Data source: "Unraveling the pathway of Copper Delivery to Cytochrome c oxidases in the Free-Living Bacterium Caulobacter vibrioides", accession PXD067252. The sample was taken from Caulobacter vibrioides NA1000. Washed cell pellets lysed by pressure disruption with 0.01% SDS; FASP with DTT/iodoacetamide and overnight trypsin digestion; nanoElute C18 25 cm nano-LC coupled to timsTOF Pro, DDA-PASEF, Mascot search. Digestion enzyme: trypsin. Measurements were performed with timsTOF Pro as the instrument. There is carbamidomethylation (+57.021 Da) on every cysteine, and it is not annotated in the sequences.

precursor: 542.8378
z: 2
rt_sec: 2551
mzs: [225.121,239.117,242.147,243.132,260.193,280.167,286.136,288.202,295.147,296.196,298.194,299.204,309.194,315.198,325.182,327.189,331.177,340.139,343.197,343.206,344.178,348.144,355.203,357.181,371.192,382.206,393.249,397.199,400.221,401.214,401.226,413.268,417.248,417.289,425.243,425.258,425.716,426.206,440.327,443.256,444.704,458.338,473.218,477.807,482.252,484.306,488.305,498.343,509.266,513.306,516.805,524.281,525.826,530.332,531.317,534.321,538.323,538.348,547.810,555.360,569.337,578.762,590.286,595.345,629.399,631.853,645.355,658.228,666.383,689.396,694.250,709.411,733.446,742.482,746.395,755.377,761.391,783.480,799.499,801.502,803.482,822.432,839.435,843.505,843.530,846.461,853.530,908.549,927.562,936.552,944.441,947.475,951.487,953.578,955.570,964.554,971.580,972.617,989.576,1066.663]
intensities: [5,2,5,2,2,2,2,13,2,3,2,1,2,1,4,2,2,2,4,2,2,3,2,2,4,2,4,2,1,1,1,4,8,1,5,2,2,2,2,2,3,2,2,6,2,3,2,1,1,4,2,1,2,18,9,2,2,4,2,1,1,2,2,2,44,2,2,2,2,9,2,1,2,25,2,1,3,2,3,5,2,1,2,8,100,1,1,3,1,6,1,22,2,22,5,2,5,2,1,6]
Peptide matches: {"LQTLVIELR": 0.99}
Chemical formula: C49H89N13O14
Error: -3.8 ppm
Intensity explained: 55%
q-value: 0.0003
Taxon: Caulobacter vibrioides
Termini: one end was not made by the enzyme
Order not fixed by the main ion series: L8-R9
Fragment annotation:
225.121,b2-NH3
242.147,b2
243.132,int IE
288.202,y2
315.198,y5++
325.182,b3-H2O
343.197,b3
400.221,y3-NH3
413.268,y7-H2O++
417.248,y3
513.306,y4-NH3
530.332,y4
534.321,precursor-NH3++
538.323,b5-NH3
555.360,b5
629.399,y5
742.482,y6
843.530,y7
953.578,y8-H2O
971.580,y8